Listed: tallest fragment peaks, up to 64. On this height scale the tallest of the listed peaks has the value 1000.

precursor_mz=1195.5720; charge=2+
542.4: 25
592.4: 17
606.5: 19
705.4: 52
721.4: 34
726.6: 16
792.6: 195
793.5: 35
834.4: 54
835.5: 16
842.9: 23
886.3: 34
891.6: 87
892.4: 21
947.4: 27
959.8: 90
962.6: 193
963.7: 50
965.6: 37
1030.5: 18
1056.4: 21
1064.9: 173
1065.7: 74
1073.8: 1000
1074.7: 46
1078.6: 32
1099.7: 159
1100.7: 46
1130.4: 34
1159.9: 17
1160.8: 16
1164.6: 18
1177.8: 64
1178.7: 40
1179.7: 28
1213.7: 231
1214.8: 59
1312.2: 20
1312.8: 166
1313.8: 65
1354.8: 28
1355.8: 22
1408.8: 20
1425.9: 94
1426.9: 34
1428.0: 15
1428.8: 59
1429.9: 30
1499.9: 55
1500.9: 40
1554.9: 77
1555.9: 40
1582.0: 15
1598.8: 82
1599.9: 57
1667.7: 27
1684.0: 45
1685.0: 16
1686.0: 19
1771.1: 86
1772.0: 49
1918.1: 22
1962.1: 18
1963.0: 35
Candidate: MLPMFSEELVNHAVSYLEDR(+10) 99%
Mods: a heavy SILAC label on R20
Mass error: -1.1 ppm
Bond coverage: 16 of 19
Taxon: Staphylococcus aureus
Observed mass: 2389.129 Da
Stretches of unproven order: P3-M4, E18-R20
Matched peaks: y4 542.4 | y5 705.4 | y6 792.6 | y7 891.6 | y8 962.6 | y9 1099.7 | y10 1213.7 | y11 1312.8 | y12 1425.9 | y13 1554.9 | y14 1684.0 | y15 1771.1 | y15++ 886.3 | y16 1918.1 | y16++ 959.8 | y18++ 1073.8 | y19++ 1130.4 | b8 965.6 | b9 1078.6 | b10 1177.8 | b12 1428.8 | b13 1499.9 | b14 1598.8 | b15 1686.0 | b17 1962.1 | y12-NH3 1408.8 | y18-H2O++ 1064.9 | b8-H2O 947.4 | y6 isotope 793.5 | y7 isotope 892.4 | y8 isotope 963.7 | y9 isotope 1100.7 | b10 isotope 1178.7 | y10 isotope 1214.8 | y11 isotope 1313.8 | y12 isotope 1426.9 | b12 isotope 1429.9 | b13 isotope 1500.9 | y13 isotope 1555.9 | b14 isotope 1599.9 | y14 isotope 1685.0 | y15 isotope 1772.0

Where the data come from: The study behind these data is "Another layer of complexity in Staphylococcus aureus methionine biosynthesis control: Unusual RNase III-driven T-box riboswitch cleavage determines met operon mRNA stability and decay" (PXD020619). In terms of species, the sample is from Staphylococcus aureus subsp. aureus str. Newman. Experimental condition: strain: Newman; material: cells; medium: chemically defined medium without methionine; treatment: methionine addition after methionine deprivation; dose: 10 mM methionine. The protease used was trypsin. The fragment scans are low resolution (about ±0.5 m/z).